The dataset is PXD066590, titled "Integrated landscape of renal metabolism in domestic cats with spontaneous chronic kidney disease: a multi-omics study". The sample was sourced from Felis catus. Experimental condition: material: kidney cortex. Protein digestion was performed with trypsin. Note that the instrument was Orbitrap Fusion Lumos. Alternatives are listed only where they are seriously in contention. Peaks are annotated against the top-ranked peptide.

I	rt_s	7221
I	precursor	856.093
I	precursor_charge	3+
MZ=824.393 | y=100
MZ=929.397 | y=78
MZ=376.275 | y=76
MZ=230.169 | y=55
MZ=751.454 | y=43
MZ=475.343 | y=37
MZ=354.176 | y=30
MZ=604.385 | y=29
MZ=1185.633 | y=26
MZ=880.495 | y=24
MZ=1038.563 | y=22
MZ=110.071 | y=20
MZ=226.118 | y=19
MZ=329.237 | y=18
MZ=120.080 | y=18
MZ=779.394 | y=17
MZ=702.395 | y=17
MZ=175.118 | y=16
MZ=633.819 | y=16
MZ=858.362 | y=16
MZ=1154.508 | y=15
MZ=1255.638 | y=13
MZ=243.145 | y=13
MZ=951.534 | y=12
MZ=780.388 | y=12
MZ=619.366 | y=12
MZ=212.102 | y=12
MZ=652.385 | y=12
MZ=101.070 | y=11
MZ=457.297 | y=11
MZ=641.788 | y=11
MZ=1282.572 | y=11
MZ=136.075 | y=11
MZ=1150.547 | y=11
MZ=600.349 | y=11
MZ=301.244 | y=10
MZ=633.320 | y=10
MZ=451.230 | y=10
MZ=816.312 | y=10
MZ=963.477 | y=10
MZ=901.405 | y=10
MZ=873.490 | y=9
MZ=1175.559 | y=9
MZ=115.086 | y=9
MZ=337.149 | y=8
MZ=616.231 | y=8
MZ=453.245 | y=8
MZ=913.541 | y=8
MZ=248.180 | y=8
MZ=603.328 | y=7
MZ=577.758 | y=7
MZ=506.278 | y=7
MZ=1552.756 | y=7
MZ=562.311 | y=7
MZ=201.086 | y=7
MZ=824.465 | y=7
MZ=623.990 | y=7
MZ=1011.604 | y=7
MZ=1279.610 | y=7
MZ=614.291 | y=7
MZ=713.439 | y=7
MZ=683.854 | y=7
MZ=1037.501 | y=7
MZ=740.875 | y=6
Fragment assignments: y1 (376.28), y2 (475.34), y3 (604.39), y4 (751.45), y5 (880.50), y6 (951.53), y7 (1038.56), y8 (1185.63), b4 (451.23), b4^2+ (226.12), b5 (614.29), b7 (858.36), b8 (929.40), b10 (1154.51), b10^2+ (577.76), b11 (1282.57), b11^2+ (641.79), a8 (901.41), internal EA (201.09), internal PQQ (354.18), internal PQQV (453.25), immonium Q (101.07), immonium H (110.07), immonium F (120.08), immonium Y (136.08), tag ion (230.17)
Matches:
- IEAHYEDAPQQVFSAEFEVK[+229.1629] - confident, 99%
Modified residues: a TMT 6/10/11-plex tag on K20
Formula: C114[13C]4H173N26[15N]O37
Theoretical neutral mass: 2565.2590 Da
Explained intensity: 56%
Backbone bonds with an ion: 14 of 19
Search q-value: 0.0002
Protein: Complement C3 (C3, A0ABI8ASK7)
Protein positions: 206-225
Measured neutral mass: 2565.257 Da
Residues the ladder does not order: I1-H4, E6-D7, P9-Q10